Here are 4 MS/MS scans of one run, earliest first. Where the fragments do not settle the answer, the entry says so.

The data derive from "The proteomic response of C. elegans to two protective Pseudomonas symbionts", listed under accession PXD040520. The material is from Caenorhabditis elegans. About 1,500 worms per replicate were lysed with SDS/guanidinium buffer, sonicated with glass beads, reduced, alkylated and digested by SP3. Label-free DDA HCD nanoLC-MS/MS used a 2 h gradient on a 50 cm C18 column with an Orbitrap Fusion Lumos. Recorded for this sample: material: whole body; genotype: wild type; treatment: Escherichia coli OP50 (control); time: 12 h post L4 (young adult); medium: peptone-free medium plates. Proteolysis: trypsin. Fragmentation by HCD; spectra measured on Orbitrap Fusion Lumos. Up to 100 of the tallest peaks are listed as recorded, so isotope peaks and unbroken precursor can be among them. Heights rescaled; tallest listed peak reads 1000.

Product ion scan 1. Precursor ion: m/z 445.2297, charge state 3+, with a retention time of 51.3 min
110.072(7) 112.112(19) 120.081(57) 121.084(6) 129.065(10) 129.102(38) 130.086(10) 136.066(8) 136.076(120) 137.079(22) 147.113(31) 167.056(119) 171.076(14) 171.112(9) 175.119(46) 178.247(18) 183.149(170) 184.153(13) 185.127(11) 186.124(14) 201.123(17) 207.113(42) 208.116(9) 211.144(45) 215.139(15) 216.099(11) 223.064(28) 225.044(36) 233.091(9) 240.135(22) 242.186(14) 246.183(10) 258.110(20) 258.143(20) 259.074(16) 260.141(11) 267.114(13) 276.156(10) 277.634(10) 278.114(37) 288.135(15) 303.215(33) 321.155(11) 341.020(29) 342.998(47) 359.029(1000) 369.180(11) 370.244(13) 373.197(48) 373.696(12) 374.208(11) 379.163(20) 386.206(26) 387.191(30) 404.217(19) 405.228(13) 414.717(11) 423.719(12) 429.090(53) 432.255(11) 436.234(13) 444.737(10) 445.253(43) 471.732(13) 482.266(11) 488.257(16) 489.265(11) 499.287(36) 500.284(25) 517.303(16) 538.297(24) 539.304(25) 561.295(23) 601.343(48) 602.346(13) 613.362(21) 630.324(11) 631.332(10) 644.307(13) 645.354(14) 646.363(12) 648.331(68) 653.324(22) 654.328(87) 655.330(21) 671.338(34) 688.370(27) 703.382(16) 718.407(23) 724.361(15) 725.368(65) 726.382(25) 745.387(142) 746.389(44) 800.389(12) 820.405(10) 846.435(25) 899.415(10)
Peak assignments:
175.119	y1+
303.215	y2+
432.255	y3+
561.295	y4+
648.331	y5+
745.387	y6+
373.197	y6++
846.435	y7+
423.719	y7++
211.144	b2+
374.208	b3+
488.257	b4+
630.324	y5-H2O+
414.717	y7-H2O++
471.732	y8-H2O++
183.149	a2+
369.180	int(EEK-H2O)
379.163	int(YNT)
387.191	int(EEK)
136.076	Y immonium
137.079	Y immonium isotope
184.153	a2+ isotope
373.696	y6++ isotope
489.265	b4+ isotope
746.389	y6+ isotope
Proposed peptide: (+26.02)-AIYNTPSEEKR [good]
Mass error: -0.1 ppm

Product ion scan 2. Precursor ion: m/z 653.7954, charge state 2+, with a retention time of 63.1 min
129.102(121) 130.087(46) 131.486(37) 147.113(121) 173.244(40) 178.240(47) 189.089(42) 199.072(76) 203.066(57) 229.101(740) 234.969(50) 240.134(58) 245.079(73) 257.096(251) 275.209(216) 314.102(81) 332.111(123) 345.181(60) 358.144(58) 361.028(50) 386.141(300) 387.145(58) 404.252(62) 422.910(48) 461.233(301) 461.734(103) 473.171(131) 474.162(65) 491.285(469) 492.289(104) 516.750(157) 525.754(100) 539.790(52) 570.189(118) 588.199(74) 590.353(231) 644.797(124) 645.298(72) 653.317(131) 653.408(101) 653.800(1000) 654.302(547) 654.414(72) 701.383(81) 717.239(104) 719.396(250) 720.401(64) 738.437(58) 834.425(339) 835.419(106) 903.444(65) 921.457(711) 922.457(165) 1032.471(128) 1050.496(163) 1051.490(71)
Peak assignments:
147.113	y1+
275.209	y2+
404.252	y3+
491.285	y4+
590.353	y5+
719.396	y6+
834.425	y7+
921.457	y8+
461.233	y8++
1050.496	y9+
525.754	y9++
257.096	b2+
386.141	b3+
473.171	b4+
588.199	b5+
717.239	b6+
129.102	y1-H2O+
130.087	y1-NH3+
701.383	y6-H2O+
903.444	y8-H2O+
516.750	y9-H2O++
570.189	b5-H2O+
229.101	a2+
358.144	a3+
644.797	p-H2O++
653.800	p++
203.066	int(SD)
245.079	int(DE)
314.102	int(ESD-H2O)
332.111	int(ESD)
387.145	b3+ isotope
461.734	y8++ isotope
492.289	y4+ isotope
645.298	p-H2O++ isotope
654.302	p++ isotope
720.401	y6+ isotope
922.457	y8+ isotope
Proposed peptide: C(+39.99)LESDEVSEKK [fair]

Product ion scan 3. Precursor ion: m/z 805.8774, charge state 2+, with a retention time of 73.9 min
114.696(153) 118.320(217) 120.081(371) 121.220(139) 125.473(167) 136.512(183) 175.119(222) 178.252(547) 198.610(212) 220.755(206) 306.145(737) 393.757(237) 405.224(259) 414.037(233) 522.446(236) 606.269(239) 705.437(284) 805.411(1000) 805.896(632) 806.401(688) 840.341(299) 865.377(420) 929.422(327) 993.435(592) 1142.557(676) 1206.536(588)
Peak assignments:
175.119	y1+
865.377	y7+
993.435	y8+
1206.536	y10+
306.145	b3+
120.081	F immonium
Proposed peptide: TGFVNVQTEN(+0.98)M(+15.99)TPR [fair]

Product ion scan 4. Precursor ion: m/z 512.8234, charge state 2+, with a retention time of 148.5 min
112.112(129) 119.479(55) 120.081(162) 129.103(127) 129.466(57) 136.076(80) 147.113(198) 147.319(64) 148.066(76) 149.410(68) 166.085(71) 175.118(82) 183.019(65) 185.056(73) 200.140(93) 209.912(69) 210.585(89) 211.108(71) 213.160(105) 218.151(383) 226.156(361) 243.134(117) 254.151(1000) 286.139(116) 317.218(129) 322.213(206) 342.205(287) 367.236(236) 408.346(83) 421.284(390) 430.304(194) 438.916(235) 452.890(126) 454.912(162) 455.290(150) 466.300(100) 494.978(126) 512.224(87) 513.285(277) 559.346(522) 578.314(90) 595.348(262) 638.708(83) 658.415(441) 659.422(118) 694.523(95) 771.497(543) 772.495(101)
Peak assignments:
147.113	y1+
218.151	y2+
317.218	y3+
430.304	y4+
559.346	y5+
658.415	y6+
771.497	y7+
254.151	b2+
367.236	b3+
466.300	b4+
595.348	b5+
129.103	y1-H2O+
200.140	y2-H2O+
578.314	b5-NH3+
112.112	a1+
226.156	a2+
213.160	int(LV)
243.134	int(EL)
342.205	int(LVE)
455.290	int(LVEL)
659.422	y6+ isotope
772.495	y7+ isotope
Proposed peptide: (+26.02)-LNLVELVAK [good]
Mass error: -0.6 ppm